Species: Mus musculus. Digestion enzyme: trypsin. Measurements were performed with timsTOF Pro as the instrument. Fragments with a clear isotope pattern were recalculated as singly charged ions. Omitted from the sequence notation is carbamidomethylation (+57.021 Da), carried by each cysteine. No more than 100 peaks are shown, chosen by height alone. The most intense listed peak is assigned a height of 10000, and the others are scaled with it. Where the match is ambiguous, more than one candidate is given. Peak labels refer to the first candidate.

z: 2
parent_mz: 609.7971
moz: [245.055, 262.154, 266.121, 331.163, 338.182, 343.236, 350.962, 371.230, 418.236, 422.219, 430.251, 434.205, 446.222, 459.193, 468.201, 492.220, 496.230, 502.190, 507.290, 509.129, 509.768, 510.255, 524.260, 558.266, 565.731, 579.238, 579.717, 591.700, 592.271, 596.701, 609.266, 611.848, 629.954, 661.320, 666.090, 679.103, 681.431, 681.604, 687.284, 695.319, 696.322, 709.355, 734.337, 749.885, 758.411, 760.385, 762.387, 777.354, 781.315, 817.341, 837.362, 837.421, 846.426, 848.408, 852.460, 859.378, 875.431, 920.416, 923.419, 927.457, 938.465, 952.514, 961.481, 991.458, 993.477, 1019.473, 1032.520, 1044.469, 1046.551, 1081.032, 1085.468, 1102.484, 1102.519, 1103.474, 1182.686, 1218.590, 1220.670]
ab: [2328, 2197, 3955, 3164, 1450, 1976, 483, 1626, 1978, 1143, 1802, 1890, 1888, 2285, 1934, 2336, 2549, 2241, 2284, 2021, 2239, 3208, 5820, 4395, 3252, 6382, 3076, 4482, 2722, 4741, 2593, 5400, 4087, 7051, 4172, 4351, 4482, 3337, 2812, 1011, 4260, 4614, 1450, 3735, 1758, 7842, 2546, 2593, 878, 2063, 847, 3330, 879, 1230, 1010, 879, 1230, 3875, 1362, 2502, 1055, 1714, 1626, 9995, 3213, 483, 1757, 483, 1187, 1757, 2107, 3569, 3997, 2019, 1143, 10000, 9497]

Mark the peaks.
m/z 338.182: y(2)
m/z 524.260: y(3)
m/z 661.320: y(4)
m/z 331.163: y(4)^2
m/z 760.385: y(5)
m/z 920.416: y(6)
m/z 991.458: y(7)
m/z 496.230: y(7)^2
m/z 558.266: b(5)
m/z 695.319: b(6)
m/z 1044.469: b(8)
m/z 1102.484: y(8)-NH3
m/z 468.201: internal-ACVH

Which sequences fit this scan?
  VQACVHWYR, very high, 99%

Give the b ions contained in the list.
b5, b6 and b8.

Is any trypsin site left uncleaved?
Missed sites: 0.

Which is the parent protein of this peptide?
Folylpolyglutamate synthase, mitochondrial (Fpgs, P48760), residues 385 to 393.